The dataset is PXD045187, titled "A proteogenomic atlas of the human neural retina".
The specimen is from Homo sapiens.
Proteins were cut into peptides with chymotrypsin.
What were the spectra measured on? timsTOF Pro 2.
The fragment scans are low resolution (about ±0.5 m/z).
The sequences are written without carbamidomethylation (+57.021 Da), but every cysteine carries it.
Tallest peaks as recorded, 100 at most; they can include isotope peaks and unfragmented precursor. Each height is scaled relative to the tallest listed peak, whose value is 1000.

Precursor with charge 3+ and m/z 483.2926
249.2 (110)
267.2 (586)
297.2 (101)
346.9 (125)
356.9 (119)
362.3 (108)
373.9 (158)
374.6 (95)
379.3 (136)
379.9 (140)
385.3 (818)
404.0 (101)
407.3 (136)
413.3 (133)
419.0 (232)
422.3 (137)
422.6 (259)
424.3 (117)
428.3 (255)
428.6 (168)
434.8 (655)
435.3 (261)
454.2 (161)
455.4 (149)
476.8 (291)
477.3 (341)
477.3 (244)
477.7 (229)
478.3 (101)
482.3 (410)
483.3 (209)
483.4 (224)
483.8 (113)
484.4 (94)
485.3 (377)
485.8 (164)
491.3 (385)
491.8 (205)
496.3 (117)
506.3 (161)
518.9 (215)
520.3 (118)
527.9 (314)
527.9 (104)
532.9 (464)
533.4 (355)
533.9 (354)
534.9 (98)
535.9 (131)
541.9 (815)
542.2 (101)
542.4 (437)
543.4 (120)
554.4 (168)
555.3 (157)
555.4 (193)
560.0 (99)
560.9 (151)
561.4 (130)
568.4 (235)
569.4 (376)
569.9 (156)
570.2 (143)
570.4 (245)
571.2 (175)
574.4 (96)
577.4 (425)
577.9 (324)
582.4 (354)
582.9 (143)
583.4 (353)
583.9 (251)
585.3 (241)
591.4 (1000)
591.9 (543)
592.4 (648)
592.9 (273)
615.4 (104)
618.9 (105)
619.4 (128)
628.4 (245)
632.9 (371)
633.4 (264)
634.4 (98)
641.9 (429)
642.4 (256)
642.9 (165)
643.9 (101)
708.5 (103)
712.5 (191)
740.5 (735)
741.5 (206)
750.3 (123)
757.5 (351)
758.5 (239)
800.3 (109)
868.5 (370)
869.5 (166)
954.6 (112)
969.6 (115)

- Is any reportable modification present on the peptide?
  No modification to report.

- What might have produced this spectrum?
  * VRKVAGEKITVTF	0.99

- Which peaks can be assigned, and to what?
  591.4 b11 2+ | 541.9 b10 2+ | 740.5 b7 | 434.8 b8 2+ | 267.2 y2 | 532.9 y10 2+ | 641.9 b12 2+ | 491.3 b9 2+ | 868.5 b8 | 477.3 precursor-H2O 3+ | 741.5 b7 13C | 554.4 b5 | 869.5 b8 13C | 708.5 y6

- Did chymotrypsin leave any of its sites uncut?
  No site was missed.

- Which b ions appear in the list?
  b5, b7, b8, b9, b10, b11 and b12.